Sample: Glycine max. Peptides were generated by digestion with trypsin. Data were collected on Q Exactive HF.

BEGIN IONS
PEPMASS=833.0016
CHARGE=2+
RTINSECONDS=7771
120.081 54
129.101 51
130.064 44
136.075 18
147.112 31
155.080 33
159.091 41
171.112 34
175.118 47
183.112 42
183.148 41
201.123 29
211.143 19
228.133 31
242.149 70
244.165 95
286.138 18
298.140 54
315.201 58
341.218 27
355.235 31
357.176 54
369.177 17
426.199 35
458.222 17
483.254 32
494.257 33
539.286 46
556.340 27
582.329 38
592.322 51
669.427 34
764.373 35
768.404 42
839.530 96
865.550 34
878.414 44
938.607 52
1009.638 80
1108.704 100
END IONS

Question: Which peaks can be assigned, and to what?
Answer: y1-H2O (129.101), y1 (147.112), int. GI (171.112), int. TV-H2O (183.112), int. TV (201.123), int. AVG (228.133), b3 (242.149), y2 (244.165), int. GID (286.138), y3 (315.201), int. AVGL (341.218), int. LLQ (355.235), b4 (357.176), b5 (458.222), b6-H2O (539.286), y5 (556.340), y6 (669.427), y8 (839.530), y9 (938.607), y10 (1009.638), y11 (1108.704)

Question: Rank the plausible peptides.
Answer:
- AGIDTVVAVGLLQLAPK - 0.99

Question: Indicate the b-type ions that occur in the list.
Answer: b3, b4 and b5.

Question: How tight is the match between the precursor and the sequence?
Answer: From the calculated m/z, 833.0009, an error of +0.8 ppm follows.

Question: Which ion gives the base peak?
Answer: The peak at m/z 1108.704 belongs to y11, i.e. the last 11 residues (VAVGLLQLAPK), charge 1+.

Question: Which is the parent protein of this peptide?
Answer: Peroxisomal biogenesis factor 11 family protein (LOC100301880, B6ZK00), residues 187 to 203; it is shared, with other genes numbering 2.